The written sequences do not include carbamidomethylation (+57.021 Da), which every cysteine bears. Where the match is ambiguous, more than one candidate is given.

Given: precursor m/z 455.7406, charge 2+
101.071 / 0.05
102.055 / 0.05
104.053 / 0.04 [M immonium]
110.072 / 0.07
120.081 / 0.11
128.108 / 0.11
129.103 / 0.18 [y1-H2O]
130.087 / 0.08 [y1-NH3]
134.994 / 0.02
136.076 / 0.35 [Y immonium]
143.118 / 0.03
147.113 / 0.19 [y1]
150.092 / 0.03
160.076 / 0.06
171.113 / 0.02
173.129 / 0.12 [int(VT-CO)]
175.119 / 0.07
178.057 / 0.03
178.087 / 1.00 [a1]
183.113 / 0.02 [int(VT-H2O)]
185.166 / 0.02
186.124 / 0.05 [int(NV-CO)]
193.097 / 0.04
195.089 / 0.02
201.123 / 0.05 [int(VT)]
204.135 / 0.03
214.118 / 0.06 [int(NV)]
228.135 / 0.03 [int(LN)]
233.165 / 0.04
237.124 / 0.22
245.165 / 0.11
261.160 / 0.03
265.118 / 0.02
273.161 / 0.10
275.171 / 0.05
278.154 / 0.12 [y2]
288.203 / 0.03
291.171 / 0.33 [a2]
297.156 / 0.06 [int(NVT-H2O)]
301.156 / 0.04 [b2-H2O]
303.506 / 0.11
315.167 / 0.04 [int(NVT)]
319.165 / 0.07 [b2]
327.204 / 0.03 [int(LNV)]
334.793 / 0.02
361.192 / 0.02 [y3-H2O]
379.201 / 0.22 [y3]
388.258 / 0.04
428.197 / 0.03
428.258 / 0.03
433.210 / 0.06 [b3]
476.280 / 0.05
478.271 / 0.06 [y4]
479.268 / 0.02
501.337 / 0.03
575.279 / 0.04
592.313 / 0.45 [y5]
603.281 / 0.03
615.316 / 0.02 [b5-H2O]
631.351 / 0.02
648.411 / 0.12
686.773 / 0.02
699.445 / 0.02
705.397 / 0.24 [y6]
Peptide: [Acetyl]-YLNVTMK 85%; else another sequence or form 15%
Mass error: +4.0 ppm | Bonds covered: 6 of 6 | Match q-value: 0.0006

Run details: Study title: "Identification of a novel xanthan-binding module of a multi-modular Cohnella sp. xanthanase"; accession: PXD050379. The sample was prepared from Cohnella sp. Conditions of this sample: strain: 56 VKM B-36720; genome: JAZDQE000000000; material: culture supernatant (secretome); extract: in-gel tryptic digest. The enzyme used for digestion was trypsin. For these measurements the instrument was Q Exactive HF and fragmentation was done by HCD.